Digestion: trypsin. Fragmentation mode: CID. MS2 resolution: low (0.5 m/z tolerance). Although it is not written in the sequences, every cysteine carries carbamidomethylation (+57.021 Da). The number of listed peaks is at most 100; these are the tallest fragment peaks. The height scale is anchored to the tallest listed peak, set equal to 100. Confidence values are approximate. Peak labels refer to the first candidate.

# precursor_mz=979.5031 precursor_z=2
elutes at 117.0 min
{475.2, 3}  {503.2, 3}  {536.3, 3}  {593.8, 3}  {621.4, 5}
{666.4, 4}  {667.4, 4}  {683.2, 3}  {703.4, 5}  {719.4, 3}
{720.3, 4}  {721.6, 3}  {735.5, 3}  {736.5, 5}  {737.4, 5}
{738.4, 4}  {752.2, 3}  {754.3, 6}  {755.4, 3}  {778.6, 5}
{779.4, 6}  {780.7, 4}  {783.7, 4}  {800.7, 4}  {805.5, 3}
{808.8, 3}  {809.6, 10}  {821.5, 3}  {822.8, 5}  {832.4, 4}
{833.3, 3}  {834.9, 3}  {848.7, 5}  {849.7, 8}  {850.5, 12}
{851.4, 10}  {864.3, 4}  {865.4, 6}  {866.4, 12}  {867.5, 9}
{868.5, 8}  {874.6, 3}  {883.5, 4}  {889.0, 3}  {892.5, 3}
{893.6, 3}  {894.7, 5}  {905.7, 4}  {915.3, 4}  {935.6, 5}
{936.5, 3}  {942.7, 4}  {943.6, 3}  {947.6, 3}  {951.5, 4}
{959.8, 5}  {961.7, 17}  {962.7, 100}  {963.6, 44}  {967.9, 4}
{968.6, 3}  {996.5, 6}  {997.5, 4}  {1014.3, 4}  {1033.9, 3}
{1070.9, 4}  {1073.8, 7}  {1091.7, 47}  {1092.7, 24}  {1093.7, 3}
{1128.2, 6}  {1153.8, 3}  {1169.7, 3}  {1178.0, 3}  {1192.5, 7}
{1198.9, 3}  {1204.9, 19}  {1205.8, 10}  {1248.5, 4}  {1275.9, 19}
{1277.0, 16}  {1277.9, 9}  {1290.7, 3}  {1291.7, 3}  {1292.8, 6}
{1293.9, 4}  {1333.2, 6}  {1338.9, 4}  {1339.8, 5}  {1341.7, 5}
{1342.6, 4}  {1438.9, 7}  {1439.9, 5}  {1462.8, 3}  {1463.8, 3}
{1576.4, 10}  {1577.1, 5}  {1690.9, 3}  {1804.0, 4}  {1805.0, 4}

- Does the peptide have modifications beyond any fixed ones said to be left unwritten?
  Yes, record a heavy SILAC label on K16.

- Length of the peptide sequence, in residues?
  A total of 16 residues.

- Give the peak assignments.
  y8 at 962.7, y9 +E at 1091.7, y10 +L at 1204.9, y11 +A at 1275.9, y12 +Y at 1438.9, b6 at 754.3, b7 +L at 867.5, b8 +E at 996.5, b12 at 1462.8, b14 +ID at 1690.9, b15 +I at 1804.0, y9-H2O at 1073.8, b4-NH3 at 503.2, b5-NH3 at 666.4, b7-NH3 at 850.5, b6 M+1 at 755.4, y8 M+1 at 963.6, b8 M+1 at 997.5, y9 M+1 at 1092.7, y10 M+1 at 1205.8, y11 M+1 at 1277.0, y12 M+1 at 1439.9, b12 M+1 at 1463.8, b15 M+1 at 1805.0

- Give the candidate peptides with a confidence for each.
  FNEEYALEPQQLIDIK(+8.01), probability 99%

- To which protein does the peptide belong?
  5'-3' exonuclease (NWMN_1350, A0A0H3K8J5), residues 168 to 183.

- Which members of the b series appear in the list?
  b6, b7, b8, b12, b14 and b15.

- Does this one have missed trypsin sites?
  No missed sites.